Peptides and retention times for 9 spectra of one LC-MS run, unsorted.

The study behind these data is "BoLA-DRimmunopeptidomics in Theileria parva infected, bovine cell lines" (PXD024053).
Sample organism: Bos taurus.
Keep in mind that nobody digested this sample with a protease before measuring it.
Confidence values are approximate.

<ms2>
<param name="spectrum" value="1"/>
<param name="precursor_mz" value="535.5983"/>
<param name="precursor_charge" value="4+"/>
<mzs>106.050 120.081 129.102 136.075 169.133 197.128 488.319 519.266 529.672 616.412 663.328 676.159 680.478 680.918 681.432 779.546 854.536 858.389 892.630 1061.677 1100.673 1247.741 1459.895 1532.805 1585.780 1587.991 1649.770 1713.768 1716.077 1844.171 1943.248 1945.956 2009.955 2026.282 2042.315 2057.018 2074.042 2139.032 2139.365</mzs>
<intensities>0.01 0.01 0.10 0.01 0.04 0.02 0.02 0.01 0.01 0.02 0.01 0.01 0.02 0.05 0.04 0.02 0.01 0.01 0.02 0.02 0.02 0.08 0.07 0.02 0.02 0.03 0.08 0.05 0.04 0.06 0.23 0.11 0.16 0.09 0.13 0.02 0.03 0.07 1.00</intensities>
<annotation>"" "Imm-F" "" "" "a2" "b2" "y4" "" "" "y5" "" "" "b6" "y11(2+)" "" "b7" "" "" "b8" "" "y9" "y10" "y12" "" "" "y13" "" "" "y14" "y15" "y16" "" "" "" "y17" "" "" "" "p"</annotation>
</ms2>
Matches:
1. PVVKKKVLFVEQKKIRSL (prob. 99%)
Recorded at 30.5 min

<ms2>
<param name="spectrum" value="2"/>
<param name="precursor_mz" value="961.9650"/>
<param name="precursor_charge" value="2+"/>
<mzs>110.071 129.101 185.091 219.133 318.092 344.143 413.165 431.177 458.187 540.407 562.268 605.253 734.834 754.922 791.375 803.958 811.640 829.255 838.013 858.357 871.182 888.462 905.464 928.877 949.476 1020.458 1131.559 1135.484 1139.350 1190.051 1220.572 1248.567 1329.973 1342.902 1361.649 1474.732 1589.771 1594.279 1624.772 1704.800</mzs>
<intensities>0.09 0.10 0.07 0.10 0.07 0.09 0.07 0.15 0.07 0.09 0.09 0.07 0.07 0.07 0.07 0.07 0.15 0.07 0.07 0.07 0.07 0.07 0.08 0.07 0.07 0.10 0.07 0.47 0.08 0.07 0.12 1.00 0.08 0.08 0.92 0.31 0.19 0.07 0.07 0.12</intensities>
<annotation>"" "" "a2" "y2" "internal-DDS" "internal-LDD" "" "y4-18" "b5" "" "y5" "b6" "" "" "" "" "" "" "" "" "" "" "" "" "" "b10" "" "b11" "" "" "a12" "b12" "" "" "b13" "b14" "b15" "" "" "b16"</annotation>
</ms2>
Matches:
1. DPSGTFGKETDLLLDDSL (prob. 99%)
Recorded at 77.6 min

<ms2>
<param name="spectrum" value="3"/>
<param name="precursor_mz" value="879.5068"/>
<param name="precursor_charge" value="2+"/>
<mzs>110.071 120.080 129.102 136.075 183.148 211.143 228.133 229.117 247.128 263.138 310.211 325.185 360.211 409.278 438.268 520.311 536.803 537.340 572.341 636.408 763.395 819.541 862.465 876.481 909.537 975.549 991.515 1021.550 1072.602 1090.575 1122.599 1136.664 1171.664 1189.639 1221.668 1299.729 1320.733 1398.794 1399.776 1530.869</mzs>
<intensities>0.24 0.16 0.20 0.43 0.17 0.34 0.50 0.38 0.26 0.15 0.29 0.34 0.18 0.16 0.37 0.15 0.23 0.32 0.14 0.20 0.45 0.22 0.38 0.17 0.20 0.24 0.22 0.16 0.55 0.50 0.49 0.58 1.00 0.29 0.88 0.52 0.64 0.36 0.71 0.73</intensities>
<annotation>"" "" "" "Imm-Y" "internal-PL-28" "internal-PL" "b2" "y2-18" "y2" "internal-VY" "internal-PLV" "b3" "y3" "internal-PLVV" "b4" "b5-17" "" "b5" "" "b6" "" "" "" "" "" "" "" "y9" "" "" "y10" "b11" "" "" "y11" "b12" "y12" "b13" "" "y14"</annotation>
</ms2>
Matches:
1. INPLVVTKDGVYVLDL (prob. 99%)
Recorded at 77.6 min

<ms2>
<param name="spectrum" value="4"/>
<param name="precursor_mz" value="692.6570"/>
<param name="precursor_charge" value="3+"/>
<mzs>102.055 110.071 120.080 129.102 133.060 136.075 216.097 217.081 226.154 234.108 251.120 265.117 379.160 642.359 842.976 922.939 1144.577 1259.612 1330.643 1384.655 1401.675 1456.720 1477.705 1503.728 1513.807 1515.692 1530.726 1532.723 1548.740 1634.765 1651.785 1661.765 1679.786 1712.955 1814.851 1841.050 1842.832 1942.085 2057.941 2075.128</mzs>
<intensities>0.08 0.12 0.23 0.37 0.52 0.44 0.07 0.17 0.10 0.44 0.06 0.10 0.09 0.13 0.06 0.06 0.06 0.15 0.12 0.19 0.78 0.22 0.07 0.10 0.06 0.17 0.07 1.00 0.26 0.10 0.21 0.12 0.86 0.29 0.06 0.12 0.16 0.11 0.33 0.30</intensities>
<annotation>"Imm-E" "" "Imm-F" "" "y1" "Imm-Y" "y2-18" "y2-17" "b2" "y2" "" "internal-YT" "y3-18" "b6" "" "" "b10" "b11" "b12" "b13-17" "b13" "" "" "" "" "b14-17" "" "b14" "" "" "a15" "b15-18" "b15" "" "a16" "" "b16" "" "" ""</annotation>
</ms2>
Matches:
1. KPGPYVKEMNDAAMFYTN (prob. 99%)
Recorded at 49.8 min

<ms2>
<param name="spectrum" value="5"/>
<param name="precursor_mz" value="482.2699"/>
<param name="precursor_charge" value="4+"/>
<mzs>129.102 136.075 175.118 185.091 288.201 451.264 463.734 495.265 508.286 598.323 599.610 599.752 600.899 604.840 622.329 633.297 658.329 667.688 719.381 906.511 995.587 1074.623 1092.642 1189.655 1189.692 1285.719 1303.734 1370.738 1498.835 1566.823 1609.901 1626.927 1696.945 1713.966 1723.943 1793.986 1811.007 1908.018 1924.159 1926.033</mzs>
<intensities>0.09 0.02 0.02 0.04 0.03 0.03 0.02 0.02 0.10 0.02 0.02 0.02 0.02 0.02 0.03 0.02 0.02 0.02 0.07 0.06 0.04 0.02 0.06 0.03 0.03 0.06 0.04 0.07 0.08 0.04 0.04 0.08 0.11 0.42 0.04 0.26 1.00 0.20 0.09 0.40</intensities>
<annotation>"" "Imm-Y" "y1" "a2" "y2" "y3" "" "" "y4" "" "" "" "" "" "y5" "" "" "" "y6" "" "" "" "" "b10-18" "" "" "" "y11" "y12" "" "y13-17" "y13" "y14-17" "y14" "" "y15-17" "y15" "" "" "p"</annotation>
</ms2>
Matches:
1. DPSKKHMRKVPNGYLR (prob. 99%)
Recorded at 23.9 min

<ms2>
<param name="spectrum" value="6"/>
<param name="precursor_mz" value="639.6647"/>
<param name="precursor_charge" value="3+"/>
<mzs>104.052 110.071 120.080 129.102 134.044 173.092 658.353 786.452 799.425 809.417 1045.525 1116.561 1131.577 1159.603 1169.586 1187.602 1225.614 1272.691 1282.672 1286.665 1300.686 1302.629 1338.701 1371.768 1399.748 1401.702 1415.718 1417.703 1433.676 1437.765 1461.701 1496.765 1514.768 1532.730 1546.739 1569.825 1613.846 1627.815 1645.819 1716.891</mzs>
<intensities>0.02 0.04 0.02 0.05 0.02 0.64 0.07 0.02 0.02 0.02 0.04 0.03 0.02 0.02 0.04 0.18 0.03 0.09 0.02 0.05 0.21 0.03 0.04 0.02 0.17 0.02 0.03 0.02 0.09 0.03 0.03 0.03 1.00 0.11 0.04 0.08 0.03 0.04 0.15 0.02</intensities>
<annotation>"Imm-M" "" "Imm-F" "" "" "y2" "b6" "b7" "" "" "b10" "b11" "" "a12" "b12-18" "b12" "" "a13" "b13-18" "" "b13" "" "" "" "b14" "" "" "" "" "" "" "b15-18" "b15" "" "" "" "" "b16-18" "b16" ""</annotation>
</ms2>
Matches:
1. DGPKFLKSGDAAIVDMVPG (prob. 99%)
Recorded at 62.8 min

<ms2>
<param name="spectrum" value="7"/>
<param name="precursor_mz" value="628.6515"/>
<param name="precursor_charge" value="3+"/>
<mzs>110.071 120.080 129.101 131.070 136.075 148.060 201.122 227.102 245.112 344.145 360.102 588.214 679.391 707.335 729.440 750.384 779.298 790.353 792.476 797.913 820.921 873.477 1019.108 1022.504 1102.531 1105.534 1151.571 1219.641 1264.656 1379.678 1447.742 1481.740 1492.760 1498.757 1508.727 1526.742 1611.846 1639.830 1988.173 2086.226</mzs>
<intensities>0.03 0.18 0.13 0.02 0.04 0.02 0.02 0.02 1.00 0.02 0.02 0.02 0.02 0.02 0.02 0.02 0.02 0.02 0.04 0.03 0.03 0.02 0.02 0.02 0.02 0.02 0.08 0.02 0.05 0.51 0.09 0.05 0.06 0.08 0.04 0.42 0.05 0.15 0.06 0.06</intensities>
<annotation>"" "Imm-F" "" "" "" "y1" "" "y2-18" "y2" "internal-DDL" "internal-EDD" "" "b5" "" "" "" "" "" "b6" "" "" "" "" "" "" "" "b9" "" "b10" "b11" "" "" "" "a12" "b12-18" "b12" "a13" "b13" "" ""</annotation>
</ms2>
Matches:
1. FKKFQIEDDLDFLPE (prob. 98%)
Recorded at 66.4 min

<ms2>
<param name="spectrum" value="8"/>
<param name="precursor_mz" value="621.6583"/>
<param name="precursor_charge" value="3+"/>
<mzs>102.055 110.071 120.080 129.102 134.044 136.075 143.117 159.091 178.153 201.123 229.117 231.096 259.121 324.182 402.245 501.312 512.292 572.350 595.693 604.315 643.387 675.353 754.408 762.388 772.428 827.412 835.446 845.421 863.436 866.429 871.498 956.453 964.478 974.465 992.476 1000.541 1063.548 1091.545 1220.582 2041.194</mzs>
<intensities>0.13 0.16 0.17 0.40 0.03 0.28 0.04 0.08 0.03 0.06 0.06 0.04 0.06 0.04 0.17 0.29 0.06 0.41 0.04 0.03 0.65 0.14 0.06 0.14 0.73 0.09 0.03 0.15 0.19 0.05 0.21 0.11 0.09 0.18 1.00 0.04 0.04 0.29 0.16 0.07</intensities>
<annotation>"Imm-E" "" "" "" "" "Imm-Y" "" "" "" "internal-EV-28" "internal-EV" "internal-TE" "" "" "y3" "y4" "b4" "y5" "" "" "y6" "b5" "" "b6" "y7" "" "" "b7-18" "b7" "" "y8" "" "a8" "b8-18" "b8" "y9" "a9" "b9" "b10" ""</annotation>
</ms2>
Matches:
1. IRQNYSTEVEAAVNRL (prob. 90%)
Recorded at 51.6 min

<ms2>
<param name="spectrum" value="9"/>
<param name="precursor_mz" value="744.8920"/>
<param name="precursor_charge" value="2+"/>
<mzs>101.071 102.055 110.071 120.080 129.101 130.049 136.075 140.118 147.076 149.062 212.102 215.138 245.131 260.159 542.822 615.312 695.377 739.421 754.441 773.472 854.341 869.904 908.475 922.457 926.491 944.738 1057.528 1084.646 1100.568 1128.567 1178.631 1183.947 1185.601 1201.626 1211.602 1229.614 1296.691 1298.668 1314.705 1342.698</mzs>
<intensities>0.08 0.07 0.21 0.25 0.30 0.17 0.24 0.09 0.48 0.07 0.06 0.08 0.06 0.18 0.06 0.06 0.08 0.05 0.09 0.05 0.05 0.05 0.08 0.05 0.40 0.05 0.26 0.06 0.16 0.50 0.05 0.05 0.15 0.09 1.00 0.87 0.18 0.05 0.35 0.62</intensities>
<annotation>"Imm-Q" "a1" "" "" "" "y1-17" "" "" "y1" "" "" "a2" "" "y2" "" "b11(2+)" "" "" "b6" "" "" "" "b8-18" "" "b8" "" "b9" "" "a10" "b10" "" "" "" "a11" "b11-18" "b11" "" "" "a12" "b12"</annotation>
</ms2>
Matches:
1. EIIRLEGDMATIQ (prob. 99%)
Recorded at 58.8 min